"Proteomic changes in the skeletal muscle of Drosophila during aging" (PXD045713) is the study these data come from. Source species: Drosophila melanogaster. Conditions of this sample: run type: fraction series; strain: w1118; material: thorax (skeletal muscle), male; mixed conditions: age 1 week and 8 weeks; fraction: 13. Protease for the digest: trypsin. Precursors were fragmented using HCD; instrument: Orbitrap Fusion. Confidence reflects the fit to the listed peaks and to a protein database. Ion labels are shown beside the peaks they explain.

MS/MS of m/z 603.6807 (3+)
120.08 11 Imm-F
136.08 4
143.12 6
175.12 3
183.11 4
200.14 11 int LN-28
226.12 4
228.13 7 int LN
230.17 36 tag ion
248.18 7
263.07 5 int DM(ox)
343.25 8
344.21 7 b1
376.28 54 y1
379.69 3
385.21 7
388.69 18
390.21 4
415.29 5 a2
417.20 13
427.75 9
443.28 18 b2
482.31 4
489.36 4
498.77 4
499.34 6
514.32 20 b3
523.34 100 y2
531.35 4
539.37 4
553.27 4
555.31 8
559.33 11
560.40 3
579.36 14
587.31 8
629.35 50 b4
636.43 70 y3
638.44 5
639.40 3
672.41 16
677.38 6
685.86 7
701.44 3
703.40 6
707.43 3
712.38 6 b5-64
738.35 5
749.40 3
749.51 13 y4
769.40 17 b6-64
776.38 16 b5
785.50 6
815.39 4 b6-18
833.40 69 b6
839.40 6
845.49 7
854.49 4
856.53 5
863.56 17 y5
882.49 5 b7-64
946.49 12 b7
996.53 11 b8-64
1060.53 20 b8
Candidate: (tmt)-NVADM(ox)GLNILFK(tmt), 0.99
Formula: C76[13C]8H139N17[15N]2O22S
Calculated mass: 1808.0272 Da
Precursor error: -3.8 ppm
Matched intensity: 70%
Protein match: Exportin-1 (emb, Q9TVM2)
Protein's organism: Drosophila melanogaster